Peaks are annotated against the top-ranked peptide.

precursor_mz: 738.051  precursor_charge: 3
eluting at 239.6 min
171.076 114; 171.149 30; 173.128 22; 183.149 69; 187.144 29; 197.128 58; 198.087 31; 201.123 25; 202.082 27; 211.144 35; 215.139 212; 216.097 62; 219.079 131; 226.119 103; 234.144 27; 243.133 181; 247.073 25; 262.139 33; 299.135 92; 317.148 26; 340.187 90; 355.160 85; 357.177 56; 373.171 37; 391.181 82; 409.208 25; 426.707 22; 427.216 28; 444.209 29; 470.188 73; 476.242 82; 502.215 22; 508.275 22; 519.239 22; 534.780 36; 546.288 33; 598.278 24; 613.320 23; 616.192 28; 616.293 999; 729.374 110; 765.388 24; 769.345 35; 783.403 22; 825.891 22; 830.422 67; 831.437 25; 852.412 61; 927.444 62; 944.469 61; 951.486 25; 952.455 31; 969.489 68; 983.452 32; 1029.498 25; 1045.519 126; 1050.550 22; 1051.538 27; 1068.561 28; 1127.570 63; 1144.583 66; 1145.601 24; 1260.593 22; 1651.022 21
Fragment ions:
262.139	y2
391.181	y3
519.239	y4
616.293	y5
729.374	y6
830.422	y7
944.469	y8
1045.519	y9
1144.583	y10
243.133	b2
357.177	b3
444.209	b4
969.489	b9
1068.561	b10
373.171	y3-18
502.215	y4-17
598.278	y5-18
927.444	y8-17
613.320	y11-18^2+
852.412	b8-18
951.486	b9-18
952.455	b9-17
1050.550	b10-18
1051.538	b10-17
215.139	a2
173.128	internal VT-28
183.149	internal PI-28
198.087	internal TN-18
201.123	internal VT
202.082	internal NS
211.144	internal PI
216.097	internal TN
226.119	internal PQ
299.135	internal NSP
317.148	internal TNT
340.187	internal PIE
355.160	internal PQE
427.216	internal SPIE
470.188	internal PQED
Best match: LENSPIESVVVTNTIPQEDK
Assignment confidence: 99%
Modifications: none
Formula: C95H158N24O36
Explained intensity: 77%
Source protein: Ribose-phosphate pyrophosphokinase 2 (TRIADDRAFT_25357, B3RXQ0)

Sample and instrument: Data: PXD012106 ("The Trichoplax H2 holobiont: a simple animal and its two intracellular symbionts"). Source organism: Trichoplax sp. H2. Recorded for this sample: material: whole animals. The proteins were cleaved with trypsin. The instrument was Q Exactive, and the fragmentation method was HCD.